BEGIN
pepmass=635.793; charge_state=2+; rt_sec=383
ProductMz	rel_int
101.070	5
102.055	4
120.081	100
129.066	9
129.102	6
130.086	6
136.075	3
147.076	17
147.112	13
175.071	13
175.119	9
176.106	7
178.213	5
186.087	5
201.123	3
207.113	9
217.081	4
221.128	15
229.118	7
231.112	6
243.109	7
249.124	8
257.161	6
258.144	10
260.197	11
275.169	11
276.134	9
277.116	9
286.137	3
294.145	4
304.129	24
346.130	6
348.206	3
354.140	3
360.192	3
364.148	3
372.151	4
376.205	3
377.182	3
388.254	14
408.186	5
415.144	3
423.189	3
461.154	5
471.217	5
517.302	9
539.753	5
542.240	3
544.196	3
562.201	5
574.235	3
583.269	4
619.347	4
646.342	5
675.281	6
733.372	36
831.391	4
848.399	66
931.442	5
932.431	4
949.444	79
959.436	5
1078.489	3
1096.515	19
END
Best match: SSFTDSEELQK
P(correct): 0.99
Elemental formula: C53H83N13O23
Bonds covered: 9 of 10
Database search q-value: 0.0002
Order not fixed by the main ion series: none
Explained peaks: y1 at 147.11, y2 at 275.17, y3 at 388.25, y4 at 517.30, y5 at 646.34, y6 at 733.37, y7 at 848.40, y8 at 949.44, y9 at 1096.52, b2 at 175.07, b4 at 423.19, y1-H2O at 129.10, y1-NH3 at 130.09, y2-H2O at 257.16, y2-NH3 at 258.14, y8-H2O at 931.44, y9-H2O++ at 539.75, y10-H2O++ at 583.27, b3-H2O at 304.13, a2 at 147.08, a3 at 294.15, TD internal at 217.08, FT-CO internal at 221.13, FT-H2O internal at 231.11, FT internal at 249.12, FTD internal at 364.15, DSEE internal at 461.15, immonium Q at 101.07, immonium E at 102.06, immonium F at 120.08

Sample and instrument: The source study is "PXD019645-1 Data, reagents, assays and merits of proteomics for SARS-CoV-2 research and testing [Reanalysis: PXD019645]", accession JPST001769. Protease for the digest: trypsin. MS/MS acquired on Orbitrap Fusion Lumos.